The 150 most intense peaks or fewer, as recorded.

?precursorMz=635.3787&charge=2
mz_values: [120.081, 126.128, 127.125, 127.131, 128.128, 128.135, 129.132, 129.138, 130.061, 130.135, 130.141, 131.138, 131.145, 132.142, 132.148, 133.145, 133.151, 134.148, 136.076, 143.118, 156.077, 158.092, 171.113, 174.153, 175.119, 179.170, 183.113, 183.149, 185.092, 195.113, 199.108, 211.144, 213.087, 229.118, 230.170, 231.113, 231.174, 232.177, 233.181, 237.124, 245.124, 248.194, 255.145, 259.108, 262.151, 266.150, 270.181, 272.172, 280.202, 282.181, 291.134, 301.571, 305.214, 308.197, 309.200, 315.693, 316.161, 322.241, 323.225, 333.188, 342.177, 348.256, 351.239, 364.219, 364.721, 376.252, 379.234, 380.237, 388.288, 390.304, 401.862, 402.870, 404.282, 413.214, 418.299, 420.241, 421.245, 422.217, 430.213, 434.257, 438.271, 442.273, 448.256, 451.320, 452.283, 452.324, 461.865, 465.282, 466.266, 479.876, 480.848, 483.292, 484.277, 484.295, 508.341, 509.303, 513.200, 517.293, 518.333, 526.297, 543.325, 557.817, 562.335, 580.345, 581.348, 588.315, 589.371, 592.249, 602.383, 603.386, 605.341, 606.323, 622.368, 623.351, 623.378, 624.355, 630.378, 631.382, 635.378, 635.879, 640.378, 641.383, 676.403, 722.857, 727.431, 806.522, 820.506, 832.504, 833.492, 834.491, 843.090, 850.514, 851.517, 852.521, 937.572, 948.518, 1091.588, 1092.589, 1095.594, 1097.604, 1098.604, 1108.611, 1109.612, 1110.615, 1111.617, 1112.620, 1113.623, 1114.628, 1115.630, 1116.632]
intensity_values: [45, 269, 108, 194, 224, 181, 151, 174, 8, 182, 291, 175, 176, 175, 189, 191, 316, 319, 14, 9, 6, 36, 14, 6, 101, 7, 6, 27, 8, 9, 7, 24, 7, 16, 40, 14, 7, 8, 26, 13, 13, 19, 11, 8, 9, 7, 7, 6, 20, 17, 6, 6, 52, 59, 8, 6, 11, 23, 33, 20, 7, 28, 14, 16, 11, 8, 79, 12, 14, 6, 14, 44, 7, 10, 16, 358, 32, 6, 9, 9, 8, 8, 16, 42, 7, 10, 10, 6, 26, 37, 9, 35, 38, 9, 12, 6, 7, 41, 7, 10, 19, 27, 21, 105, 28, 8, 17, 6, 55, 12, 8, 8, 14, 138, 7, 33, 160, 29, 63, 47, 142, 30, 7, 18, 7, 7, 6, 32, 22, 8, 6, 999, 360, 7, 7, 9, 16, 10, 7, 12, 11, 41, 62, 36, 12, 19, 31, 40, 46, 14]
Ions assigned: 175.12 is y1 | 262.15 is y2 | 333.19 is y3 | 543.33 is y5 | 640.38 is y6 | 850.51 is y8 | 420.24 is b1 | 517.29 is b2 | 630.38 is b3 | 727.43 is b4 | 937.57 is b6 | 158.09 is y1-17 | 245.12 is y2-17 | 316.16 is y3-17 | 526.30 is y5-17 | 622.37 is y6-18 | 623.35 is y6-17 | 832.50 is y8-18 | 833.49 is y8-17 | 602.38 is a3 | 635.38 is precursor^2 | 183.15 is internal PL-28 | 195.11 is internal PP | 211.14 is internal PL | 282.18 is internal PIA | 308.20 is internal PLP | 379.23 is internal PPIA | 466.27 is internal PPIAS | 518.33 is internal PLPPI | 589.37 is internal PLPPIA | 305.21 is cleaved tag | 126.13 is reporter | 127.13 is reporter | 127.13 is reporter | 128.13 is reporter | 128.14 is reporter | 129.13 is reporter | 129.14 is reporter | 130.14 is reporter | 130.14 is reporter | 131.14 is reporter | 131.15 is reporter | 132.14 is reporter | 132.15 is reporter | 133.15 is reporter | 133.15 is reporter | 134.15 is reporter | 309.20 is internal PLP iso1 | 380.24 is internal PPIA iso1 | 421.25 is b1 iso1 | 603.39 is a3 iso1 | 624.36 is y6-17 iso1 | 631.38 is b3 iso1 | 635.88 is precursor^2 iso1 | 641.38 is y6 iso1 | 834.49 is y8-17 iso1 | 851.52 is y8 iso1 | 852.52 is y8 iso2
Match: [+304.2071]-DPLPPIASR - almost certain, 99%
Formula: C51[13C]7H97N13[15N]2O16
Mass error: +1.2 ppm
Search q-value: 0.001
From protein: Large ribosomal subunit protein mL37 (Mrpl37, Q6AXT0)
Organism: Rattus norvegicus
Residues the ladder does not order: P5-I6

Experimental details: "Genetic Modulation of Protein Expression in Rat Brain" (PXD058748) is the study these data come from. The sample was obtained from Rattus norvegicus. The sample: material: whole brain. The sample was digested using trypsin. Instrument: Orbitrap Fusion, HCD.